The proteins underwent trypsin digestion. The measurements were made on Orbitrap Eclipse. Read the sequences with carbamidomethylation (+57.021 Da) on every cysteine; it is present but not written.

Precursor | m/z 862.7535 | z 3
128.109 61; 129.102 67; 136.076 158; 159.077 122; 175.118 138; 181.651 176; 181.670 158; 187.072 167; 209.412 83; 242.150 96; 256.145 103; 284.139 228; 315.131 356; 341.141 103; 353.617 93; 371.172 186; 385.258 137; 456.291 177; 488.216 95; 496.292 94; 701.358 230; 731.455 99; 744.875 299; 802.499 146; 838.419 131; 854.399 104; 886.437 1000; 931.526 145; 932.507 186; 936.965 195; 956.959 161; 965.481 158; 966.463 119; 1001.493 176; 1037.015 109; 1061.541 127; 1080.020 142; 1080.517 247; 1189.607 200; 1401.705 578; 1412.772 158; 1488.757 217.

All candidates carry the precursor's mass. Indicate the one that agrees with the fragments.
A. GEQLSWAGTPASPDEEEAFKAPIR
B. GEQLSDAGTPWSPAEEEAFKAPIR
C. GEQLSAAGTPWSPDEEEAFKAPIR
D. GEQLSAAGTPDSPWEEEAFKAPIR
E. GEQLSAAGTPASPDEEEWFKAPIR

GEQLSAAGTPWSPDEEEAFKAPIR (C). Number of matched b and y ions: 14 for A, 10 for B, 17 for C, 13 for D and 10 for E.

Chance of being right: 0.99
Fragment ions:
| m/z | ion |
|---|---|
| 159.077 | a2 |
| 175.118 | y1 |
| 187.072 | b2 |
| 242.150 | int(QL) |
| 256.145 | int(PW-CO) |
| 284.139 | int(PW) |
| 315.131 | b3 |
| 371.172 | int(PWS) |
| 385.258 | y3 |
| 456.291 | y4 |
| 701.358 | y12^2 |
| 731.455 | y6 |
| 744.875 | y13^2 |
| 802.499 | y7 |
| 886.437 | y15^2 |
| 931.526 | y8 |
| 936.965 | y16^2 |
| 956.959 | y17-NH3^2 |
| 965.481 | y17^2 |
| 1080.020 | y20^2 |
| 1080.517 | b11-H2O |
| 1189.607 | y10 |
| 1401.705 | y12 |
| 1488.757 | y13 |